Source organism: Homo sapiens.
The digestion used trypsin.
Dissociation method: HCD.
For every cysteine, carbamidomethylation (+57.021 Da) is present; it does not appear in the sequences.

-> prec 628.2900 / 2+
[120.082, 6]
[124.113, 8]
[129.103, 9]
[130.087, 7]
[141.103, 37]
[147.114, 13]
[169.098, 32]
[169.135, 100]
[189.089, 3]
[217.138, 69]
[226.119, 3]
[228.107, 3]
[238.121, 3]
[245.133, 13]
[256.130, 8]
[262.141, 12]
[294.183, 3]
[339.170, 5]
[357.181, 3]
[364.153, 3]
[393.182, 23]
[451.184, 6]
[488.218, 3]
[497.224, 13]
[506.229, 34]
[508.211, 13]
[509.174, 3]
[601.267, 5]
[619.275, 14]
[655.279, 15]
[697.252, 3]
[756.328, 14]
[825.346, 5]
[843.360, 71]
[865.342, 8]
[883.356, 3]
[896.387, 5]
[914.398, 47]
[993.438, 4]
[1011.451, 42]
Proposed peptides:
* IMPASTFDMDK - 99%
Modified residues: none
Elemental formula: C54H86N12O18S2
Mass error: +2.4 ppm
Intensity explained: 79%
Cleavages seen: 9 of 10
Protein match: Carnosine N-methyltransferase (CARNMT1, Q8N4J0)
Protein positions: 147-157
Species: Homo sapiens
Neutral mass: 1254.565 Da
Order not fixed by the main ion series: I1-M2
Peak annotations: 147.114 = y1, 262.141 = y2, 393.182 = y3, 508.211 = y4, 655.279 = y5, 756.328 = y6, 843.360 = y7, 914.398 = y8, 1011.451 = y9, 506.229 = y9²⁺, 245.133 = b2, 129.103 = y1-H2O, 130.087 = y1-NH3, 825.346 = y7-H2O, 896.387 = y8-H2O, 993.438 = y9-H2O, 497.224 = y9-H2O²⁺, 217.138 = a2, 141.103 = internal PA-CO, 169.098 = internal PA, 189.089 = internal ST, 238.121 = internal PAS-H2O, 256.130 = internal PAS, 357.181 = internal PAST, 364.153 = internal TFD, 451.184 = internal STFD, 509.174 = internal FDMD, 619.275 = internal PASTFD, 120.082 = immonium F